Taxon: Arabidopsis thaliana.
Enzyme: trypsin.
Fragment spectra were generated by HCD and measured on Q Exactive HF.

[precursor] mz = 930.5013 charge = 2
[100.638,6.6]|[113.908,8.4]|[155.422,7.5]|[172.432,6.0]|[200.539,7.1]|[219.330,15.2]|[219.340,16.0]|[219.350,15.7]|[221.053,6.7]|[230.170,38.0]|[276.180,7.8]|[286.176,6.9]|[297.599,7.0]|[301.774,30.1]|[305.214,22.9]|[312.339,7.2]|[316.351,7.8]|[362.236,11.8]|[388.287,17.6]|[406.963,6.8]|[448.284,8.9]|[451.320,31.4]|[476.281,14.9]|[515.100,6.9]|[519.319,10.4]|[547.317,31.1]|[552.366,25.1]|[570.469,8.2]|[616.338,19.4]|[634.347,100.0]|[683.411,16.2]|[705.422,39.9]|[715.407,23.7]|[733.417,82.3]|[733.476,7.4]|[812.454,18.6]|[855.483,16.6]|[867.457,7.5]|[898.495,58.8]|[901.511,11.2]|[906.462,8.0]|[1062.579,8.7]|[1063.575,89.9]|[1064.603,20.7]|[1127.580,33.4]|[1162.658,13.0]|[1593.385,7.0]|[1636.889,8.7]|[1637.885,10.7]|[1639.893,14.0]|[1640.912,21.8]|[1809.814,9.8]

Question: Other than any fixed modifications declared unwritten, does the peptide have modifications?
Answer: Yes, namely a TMTpro tag on the N-terminus, oxidation on M8 and a TMTpro tag on K12.

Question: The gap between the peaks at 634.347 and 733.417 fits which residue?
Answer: The gap equals 99.070 and corresponds to valine (V), which has a residue mass of 99.068.

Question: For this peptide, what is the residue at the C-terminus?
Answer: K = lysine.

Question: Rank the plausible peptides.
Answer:
#1 (+304.21)-GNASVPAM(+15.99)EMTK(+304.21), probability 0.99

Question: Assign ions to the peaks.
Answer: 634.347 [b4]; 1063.575 [y7-CH4SO]; 733.417 [b5]; 898.495 [prec-CH4SO(2+)]; 705.422 [a5]; 1127.580 [y7]; 451.320 [y1]; 547.317 [b3]; 552.366 [y2]; 715.407 [b5-H2O]; 305.214 [tag ion]; 616.338 [b4-H2O]; 812.454 [y4]; 683.411 [y3]; 476.281 [b2]; 362.236 [b1]; 901.511 [b7]; 519.319 [a3]; 448.284 [a2]

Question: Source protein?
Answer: 5-methyltetrahydropteroyltriglutamate--homocysteine methyltransferase 1 (MS1, O50008), residues 100 to 111 (other genes whose proteins hold it: 7).